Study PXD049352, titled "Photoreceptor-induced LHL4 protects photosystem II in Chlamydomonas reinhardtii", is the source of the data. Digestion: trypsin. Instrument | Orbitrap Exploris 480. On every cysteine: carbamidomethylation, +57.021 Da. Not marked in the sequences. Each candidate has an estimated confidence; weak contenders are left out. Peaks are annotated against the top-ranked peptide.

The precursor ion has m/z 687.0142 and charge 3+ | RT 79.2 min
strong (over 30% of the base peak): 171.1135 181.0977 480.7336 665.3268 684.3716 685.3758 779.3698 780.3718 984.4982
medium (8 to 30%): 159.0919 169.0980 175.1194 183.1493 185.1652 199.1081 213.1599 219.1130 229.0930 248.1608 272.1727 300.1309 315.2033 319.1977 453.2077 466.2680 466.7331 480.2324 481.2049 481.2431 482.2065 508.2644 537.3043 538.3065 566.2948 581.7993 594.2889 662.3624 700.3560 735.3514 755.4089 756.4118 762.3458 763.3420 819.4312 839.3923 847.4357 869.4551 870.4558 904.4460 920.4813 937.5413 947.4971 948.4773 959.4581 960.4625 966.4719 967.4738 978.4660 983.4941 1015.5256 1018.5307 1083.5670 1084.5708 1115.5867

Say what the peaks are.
{"y2 +TK": 248.1608, "y3 +A": 319.1977, "y4 +F": 466.2680, "y5 +A": 537.3043, "y6 +F": 684.3716, "y7 +A": 755.4089, "y8 +N": 869.4551, "y9 +N": 983.4941, "b4": 481.2049, "b5 +L": 594.2889, "b6 +A": 665.3268, "b7 +N": 779.3698, "y9-17": 966.4719, "b7-17": 762.3458, "b9-18": 959.4581, "b9-18(2+)": 480.2324, "a4": 453.2077, "a5": 566.2948, "int(NNA)": 300.1309}

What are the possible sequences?
LDDHLANPTVNNAFAFATK
Confidence: very high, 99%